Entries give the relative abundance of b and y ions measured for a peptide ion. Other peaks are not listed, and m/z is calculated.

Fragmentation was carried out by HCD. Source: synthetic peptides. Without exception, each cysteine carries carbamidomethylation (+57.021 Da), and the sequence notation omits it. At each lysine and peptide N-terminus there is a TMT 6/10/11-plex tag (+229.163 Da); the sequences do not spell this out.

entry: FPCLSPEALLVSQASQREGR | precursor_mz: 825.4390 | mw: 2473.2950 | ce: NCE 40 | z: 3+
Mass	Abundance	Annotation
175.119	29	y1+
181.095	2	y3++
232.140	44	y2+
259.146	2	y4++
323.175	2	y5++
366.691	2	y6++
377.239	100	b1+
402.210	5	y7++
474.291	4	b2+
509.755	7	y9++
517.284	5	y4+
559.289	4	y10++
615.831	7	y11++
634.322	38	b3+
672.373	7	y12++
707.892	19	y13++
732.375	6	y6+
747.406	39	b4+
803.412	7	y7+
820.939	28	y15++
834.438	93	b5+
864.455	21	y16++
920.997	9	y17++
931.470	8	y8+
1001.013	7	y18++
1018.502	21	y9+
1049.539	76	y19++
1060.533	23	b7+
1117.571	13	y10+
1131.571	38	b8+
1150.599	5	b19++
1230.655	10	y11+
1244.655	18	b9+
1357.739	5	b10+
1640.871	4	y15+

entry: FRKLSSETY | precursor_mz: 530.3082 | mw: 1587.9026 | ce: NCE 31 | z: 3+
Mass	Abundance	Annotation
182.081	69	y1+
267.173	6	b2++
283.129	37	y2+
377.239	2	b1+
445.802	3	b3++
502.344	3	b4++
545.860	9	b5++
589.377	9	b6++
606.843	5	y8++
653.898	100	b7++
704.422	59	b8++
1056.578	2	y7+

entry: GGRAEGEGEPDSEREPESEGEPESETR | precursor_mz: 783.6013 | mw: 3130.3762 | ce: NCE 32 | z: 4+
Mass	Abundance	Annotation
175.119	11	y1+
250.661	3	b3++
276.167	58	y2+
350.701	20	b5++
359.672	12	y6++
379.211	3	b6++
443.733	17	b7++
472.243	5	b8++
492.241	22	y4+
536.765	59	b9++
552.931	12	b14+++
585.291	2	b10++
595.945	30	b15+++
621.284	3	y5+
642.805	100	b11++
671.310	27	b17+++
673.789	6	y12++
686.321	6	b12++
687.294	6	y18+++
700.321	3	b18+++
718.337	45	y6+
743.335	19	b19+++
750.842	17	b13++
762.342	8	b20+++
805.356	75	b21+++
816.361	17	y14++
837.707	3	b22+++
847.379	2	y7+
880.721	33	b23+++
893.414	2	b15++
904.401	19	y8+
909.732	9	b24+++
924.398	80	y16++
952.746	62	b25+++
981.912	2	y17++
986.429	9	b26+++
1030.438	50	y18++
1033.443	3	y9+
1072.522	3	b9+
1094.959	2	y19++
1120.475	11	y10+
1123.470	16	y20++
1143.009	2	b20++
1207.531	11	b21++
1216.502	11	y22++
1346.571	12	y12+
1475.613	3	y13+

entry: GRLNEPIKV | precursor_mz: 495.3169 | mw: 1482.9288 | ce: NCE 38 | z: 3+
Mass	Abundance	Annotation
118.086	3	y1+
222.150	18	b2++
335.714	24	b4++
343.244	16	y4++
400.235	59	b5++
443.293	4	b2+
448.761	19	b6++
475.344	100	y2+
505.303	14	b7++
556.377	4	b3+
588.428	32	y3+
670.420	5	b4+
685.481	93	y4+
799.462	12	b5+
1009.599	8	b7+

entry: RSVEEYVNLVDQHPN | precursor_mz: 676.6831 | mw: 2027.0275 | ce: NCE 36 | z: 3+
Mass	Abundance	Annotation
133.061	8	y1+
193.639	1	b1++
230.114	100	y2+
237.155	2	b2++
248.119	5	y4++
351.211	8	b4++
367.172	8	y3+
386.271	2	b1+
415.732	33	b5++
495.231	5	y4+
497.264	32	b6++
546.798	22	b7++
603.819	86	b8++
610.258	5	y5+
660.361	39	b9++
701.414	4	b4+
709.326	5	y6+
709.896	10	b10++
767.409	46	b11++
822.410	2	y7+
830.457	9	b5+
831.438	14	b12++
899.968	1	b13++
936.453	3	y8+
993.520	8	b6+
1092.589	4	b7+
1206.632	6	b8+
1319.716	2	b9+
1533.811	2	b11+

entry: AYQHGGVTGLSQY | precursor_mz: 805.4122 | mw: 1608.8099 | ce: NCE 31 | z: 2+
Mass	Abundance	Annotation
310.140	16	y2+
397.172	6	y3+
422.219	36	b6++
464.271	4	b2+
471.753	38	b7++
522.277	18	b8++
550.788	100	b9++
592.329	9	b3+
607.330	81	b10++
650.846	54	b11++
714.875	42	b12++
729.388	32	b4+
786.410	7	b5+
843.431	14	b6+
942.500	31	b7+
1043.547	8	b8+
1100.569	16	b9+
1213.653	22	b10+
1300.685	6	b11+

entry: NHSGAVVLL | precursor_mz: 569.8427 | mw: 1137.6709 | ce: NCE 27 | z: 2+
Mass	Abundance	Annotation
245.186	10	y2+
344.254	2	y3+
348.685	18	b5++
398.219	80	b6++
447.753	100	b7++
481.272	2	b2+
504.295	25	b8++
696.363	3	b5+
795.431	9	b6+
894.500	10	b7+

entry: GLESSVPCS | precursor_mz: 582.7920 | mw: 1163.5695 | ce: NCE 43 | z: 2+
Mass	Abundance	Annotation
106.050	3	y1+
266.081	91	y2+
287.192	21	b1+
363.133	70	y3+
400.276	29	b2+
529.318	56	b3+
616.350	81	b4+
703.382	100	b5+
802.451	9	b6+

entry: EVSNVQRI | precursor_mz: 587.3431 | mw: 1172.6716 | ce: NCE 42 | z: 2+
Mass	Abundance	Annotation
132.102	7	y1+
288.203	5	y2+
359.213	41	b1+
416.262	6	y3+
458.281	27	b2+
515.330	5	y4+
521.796	17	b7++
545.313	23	b3+
629.373	5	y5+
659.356	100	b4+
716.405	14	y6+
758.425	29	b5+
815.473	23	y7+
886.483	13	b6+

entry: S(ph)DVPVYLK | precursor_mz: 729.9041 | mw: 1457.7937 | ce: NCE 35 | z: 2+
Mass	Abundance	Annotation
376.276	95	y1+
397.169	17	b1+
424.776	4	y5++
489.360	35	y2+
512.195	49	b2+
611.264	49	b3+
652.423	43	y3+
751.492	8	y4+
807.385	7	b5+
848.544	100	y5+
947.613	28	y6+
970.448	4	b6+
1062.640	9	y7+
1083.532	3	b7+

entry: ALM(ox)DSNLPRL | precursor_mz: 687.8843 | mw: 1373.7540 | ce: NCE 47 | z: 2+
Mass	Abundance	Annotation
132.102	2	y1+
288.203	4	y2+
301.207	100	b1+
385.256	39	y3+
414.291	47	b2+
498.340	16	y4+
561.327	4	b3+
676.354	3	b4+
699.415	50	y6+
814.442	34	y7+
877.429	2	b6+